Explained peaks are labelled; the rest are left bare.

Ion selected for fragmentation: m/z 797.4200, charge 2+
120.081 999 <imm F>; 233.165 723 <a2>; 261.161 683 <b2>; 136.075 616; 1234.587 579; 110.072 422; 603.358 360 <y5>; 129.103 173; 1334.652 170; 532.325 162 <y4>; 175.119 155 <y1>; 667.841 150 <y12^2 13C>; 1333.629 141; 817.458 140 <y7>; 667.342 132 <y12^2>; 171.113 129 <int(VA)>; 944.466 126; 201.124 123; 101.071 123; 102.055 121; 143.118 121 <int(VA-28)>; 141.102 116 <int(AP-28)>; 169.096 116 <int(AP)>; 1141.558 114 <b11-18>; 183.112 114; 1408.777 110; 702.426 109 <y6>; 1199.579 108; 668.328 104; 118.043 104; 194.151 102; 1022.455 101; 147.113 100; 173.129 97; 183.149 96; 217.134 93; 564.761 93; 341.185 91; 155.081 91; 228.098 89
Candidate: IFVN[+0.9840]SNTDVAPFLR, probability 80% / IFVNSN[+0.9840]TDVAPFLR, probability 20%
From protein: Probable ATP-dependent RNA helicase DDX27 (DDX27, Q96GQ7)
Location: 392-405
Taxon: Homo sapiens

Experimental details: The sample is from Homo sapiens. The sample was digested using trypsin. Fragmented using HCD.